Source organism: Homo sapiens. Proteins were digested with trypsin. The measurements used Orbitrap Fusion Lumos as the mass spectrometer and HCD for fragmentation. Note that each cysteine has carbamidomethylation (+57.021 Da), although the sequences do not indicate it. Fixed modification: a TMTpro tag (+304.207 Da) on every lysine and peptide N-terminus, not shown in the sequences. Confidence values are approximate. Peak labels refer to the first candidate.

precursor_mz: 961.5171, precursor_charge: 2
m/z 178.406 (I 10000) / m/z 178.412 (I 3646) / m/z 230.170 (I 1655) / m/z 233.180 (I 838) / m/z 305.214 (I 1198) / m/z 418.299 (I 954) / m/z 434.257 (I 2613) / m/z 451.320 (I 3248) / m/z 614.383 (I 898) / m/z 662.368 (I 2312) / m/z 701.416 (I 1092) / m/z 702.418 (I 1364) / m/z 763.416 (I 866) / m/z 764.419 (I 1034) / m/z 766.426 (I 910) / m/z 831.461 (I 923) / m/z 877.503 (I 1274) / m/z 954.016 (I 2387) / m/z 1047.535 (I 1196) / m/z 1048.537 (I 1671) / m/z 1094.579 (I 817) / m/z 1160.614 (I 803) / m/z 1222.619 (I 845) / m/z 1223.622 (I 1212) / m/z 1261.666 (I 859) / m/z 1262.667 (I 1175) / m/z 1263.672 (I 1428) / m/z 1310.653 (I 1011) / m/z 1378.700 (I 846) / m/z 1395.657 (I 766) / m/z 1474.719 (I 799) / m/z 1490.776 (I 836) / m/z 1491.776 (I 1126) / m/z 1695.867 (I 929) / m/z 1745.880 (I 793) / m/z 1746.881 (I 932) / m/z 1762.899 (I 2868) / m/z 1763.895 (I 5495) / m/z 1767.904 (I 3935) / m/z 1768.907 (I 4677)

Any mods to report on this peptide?
None to report.

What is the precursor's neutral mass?
A neutral mass of 1921.020 Da follows from (m/z − 1.00728) × 2.

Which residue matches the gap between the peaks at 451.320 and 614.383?
Here the gap is 163.063, a match for tyrosine (Y) with its residue mass of 163.063.

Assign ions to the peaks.
451.320 -> y1 +K, 614.383 -> y2 +Y, 701.416 -> y3 +S, 434.257 -> b1 +E, 662.368 -> b3 +LD, 763.416 -> b4 +T, 305.214 -> cleaved tag

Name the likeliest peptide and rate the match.
ELDTLSEESYK [0.99]

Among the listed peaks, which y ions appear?
y1, y2 and y3.